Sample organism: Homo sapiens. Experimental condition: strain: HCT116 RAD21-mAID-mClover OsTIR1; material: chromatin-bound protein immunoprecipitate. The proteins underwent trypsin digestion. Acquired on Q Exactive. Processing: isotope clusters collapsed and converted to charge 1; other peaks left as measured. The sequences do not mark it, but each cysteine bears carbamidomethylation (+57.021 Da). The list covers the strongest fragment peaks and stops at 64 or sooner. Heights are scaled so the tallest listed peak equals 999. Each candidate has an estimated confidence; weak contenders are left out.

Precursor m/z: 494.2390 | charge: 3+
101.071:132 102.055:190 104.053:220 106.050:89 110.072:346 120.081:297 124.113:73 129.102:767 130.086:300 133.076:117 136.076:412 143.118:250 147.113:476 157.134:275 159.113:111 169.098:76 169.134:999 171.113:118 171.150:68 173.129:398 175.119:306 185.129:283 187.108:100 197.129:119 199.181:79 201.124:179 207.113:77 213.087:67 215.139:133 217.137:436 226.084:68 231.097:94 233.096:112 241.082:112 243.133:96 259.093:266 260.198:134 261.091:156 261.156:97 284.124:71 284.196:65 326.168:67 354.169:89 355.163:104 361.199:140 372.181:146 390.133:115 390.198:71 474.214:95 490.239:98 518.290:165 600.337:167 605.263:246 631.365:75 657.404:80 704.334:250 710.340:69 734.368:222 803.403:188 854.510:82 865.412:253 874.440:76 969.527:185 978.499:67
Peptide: LMEEIMSEKENK
Probability correct: 99%
Competing matches: none close
Modified residues: none | Calculated monoisotopic mass: 1479.6949 Da | Precursor mass error: +0.2 ppm | Matched intensity: 29% | Protein match: Probable ATP-dependent RNA helicase DDX5 (DDX5, P17844) | Location: 332-343
What each peak is: y1-H2O 129.102, y1 147.113, a2 217.137, y1-NH3 130.086, y7 865.412, y6 734.368, immonium M 104.053, immonium E 102.055, y4 518.290, internal MEE 390.133, y2 261.156, y3 390.198, y8 978.499